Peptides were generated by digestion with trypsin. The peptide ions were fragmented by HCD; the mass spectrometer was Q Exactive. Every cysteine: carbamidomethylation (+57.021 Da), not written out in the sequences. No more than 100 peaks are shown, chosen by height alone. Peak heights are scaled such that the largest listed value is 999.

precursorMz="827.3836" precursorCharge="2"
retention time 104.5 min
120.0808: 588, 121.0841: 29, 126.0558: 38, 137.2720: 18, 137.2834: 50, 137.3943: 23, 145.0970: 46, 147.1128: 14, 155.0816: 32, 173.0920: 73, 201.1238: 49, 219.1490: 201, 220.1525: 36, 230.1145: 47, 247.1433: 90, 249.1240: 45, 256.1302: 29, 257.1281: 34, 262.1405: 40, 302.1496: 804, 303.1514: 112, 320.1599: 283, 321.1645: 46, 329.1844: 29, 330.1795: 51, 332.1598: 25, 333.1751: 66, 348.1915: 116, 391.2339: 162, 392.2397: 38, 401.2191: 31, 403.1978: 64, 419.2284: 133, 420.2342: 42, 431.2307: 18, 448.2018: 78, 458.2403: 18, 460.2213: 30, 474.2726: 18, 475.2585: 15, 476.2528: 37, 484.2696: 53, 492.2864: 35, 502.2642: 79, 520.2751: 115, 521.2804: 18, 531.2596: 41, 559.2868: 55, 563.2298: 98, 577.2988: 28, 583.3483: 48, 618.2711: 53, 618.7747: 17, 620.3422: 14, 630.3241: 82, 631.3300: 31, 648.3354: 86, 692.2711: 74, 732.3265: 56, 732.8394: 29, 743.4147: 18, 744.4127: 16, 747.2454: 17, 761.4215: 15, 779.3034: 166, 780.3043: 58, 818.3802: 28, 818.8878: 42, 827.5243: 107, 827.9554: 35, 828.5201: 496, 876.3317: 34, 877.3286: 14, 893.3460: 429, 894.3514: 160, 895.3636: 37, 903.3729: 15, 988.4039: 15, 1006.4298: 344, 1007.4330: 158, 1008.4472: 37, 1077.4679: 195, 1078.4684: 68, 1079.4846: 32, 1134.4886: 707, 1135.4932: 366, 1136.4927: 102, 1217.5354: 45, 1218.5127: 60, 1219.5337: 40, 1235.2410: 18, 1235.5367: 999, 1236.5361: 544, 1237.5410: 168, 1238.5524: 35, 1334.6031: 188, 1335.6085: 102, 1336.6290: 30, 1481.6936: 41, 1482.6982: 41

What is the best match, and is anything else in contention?
ATFVTGAINSEDDADK [very high, 99%]

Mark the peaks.
1235.5367 (y12); 302.1496 (b3-18); 1134.4886 (y11); 120.0808 (immonium F); 1236.5361 (y12+i); 893.3460 (y8); 1135.4932 (y11+i); 1006.4298 (y9); 320.1599 (b3); 219.1490 (internal FV-28); 1077.4679 (y10); 1334.6031 (y13); 1237.5410 (y12+2i); 779.3034 (y7); 391.2339 (a4); 894.3514 (y8+i); 1007.4330 (y9+i); 419.2284 (b4); 348.1915 (internal TFV); 520.2751 (b5); 303.1514 (b3-18+i); 1335.6085 (y13+i); 1136.4927 (y11+2i); 563.2298 (y5); 247.1433 (internal FV); 648.3354 (b7); 630.3241 (b7-18); 502.2642 (b5-18); 448.2018 (y4); 692.2711 (y6); 173.0920 (b2); 1078.4684 (y10+i); 333.1751 (y3); 1218.5127 (y12-17); 780.3043 (y7+i); 559.2868 (b6-18); 618.2711 (y12^2); 330.1795 (internal TFV-18); 201.1238 (internal VT); 230.1145 (internal TGA); 321.1645 (b3+i); 145.0970 (a2); 249.1240 (internal TF); 1217.5354 (y12-18); 420.2342 (b4+i); 818.8878 (precursor-18^2+i); 262.1405 (y2); 392.2397 (a4+i); 220.1525 (internal FV-28+i); 1238.5524 (y12+3i); 155.0816 (b2-18); 631.3300 (b7-18+i); 401.2191 (b4-18); 121.0841 (immonium F+i); 577.2988 (b6); 818.3802 (precursor-18^2); 521.2804 (b5+i); 743.4147 (b8-18); 618.7747 (y12^2+i); 744.4127 (b8-18+i); 761.4215 (b8); 147.1128 (y1); 620.3422 (a7)

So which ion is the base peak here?
It is y12 at m/z 1235.5367: the last 12 residues (TGAINSEDDADK), charge 1+.